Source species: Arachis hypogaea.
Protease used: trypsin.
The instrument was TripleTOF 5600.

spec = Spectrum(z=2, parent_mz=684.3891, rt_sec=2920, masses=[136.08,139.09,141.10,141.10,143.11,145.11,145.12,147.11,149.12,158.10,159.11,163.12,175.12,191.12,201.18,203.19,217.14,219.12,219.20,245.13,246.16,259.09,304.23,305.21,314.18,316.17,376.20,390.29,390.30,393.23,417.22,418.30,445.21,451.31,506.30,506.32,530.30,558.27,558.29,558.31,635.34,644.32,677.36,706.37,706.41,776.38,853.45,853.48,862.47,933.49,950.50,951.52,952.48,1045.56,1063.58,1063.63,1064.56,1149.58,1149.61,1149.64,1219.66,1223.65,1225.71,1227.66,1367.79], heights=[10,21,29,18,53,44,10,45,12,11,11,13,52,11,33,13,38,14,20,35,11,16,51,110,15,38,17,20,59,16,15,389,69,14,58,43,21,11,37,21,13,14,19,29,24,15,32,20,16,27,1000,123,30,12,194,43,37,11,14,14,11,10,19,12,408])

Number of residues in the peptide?
The peptide is 9 residues long.

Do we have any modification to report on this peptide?
Yes (an iTRAQ 8-plex tag on the N-terminus).

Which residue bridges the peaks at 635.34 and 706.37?
With a residue mass of 71.04, alanine (A) matches the gap of 71.03.

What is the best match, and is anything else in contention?
  (itraq8)-IPFAELFAR, high, 98%

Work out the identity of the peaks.
246.16 → y2
376.20 → y3-17
390.30 → a1
393.23 → y3
418.30 → b1
506.30 → y4
558.29 → int PFAEL
635.34 → y5
706.37 → y6
853.45 → y7
862.47 → b5
933.49 → y8-17
950.50 → y8
1367.79 → p

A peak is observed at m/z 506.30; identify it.
The peak at m/z 506.30 belongs to y4, i.e. the last 4 residues (LFAR), charge 1+.

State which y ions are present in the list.
y2, y3, y4, y5, y6, y7 and y8.